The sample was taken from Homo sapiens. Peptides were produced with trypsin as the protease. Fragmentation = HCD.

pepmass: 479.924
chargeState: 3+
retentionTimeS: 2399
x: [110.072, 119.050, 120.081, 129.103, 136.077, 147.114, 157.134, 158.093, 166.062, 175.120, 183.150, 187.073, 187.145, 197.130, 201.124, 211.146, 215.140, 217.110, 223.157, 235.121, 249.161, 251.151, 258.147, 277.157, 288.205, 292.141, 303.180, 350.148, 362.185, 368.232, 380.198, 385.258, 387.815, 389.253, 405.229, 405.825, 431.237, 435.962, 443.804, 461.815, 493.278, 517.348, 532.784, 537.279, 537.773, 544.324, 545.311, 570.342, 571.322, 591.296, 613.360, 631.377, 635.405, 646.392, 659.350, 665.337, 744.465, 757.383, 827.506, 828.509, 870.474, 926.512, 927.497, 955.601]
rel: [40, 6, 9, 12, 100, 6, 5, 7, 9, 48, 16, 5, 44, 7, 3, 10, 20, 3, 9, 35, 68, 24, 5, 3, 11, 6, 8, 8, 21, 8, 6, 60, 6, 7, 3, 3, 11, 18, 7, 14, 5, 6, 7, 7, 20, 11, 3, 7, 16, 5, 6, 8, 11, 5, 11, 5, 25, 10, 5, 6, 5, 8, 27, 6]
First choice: YLPHGLGEGQ(+0.98)PLR
Conf.: secure, 99%
PTMs: deamidation on Q10 | Cleavages seen: 9 of 12 | Source protein: Metallo-beta-lactamase domain-containing protein 1 (MBLAC1, A4D2B0) | Residues: 144-156 | Order taken from the database: Y1-L2, G7-E8, G9-Q10
Peaks accounted for:
mz,ion
175.120,y1
288.205,y2
385.258,y3
571.322,y5
757.383,y7
870.474,y8
927.497,y9
532.784,y10^2+
277.157,b2
158.093,y1-NH3
368.232,y3-NH3
249.161,a2
183.150,internal LP-CO
187.073,internal GE
211.146,internal LP
235.121,internal PH
292.141,internal PHG
405.229,internal LPHG
591.296,internal PHGLGE
110.072,Imm-H
136.077,Imm-Y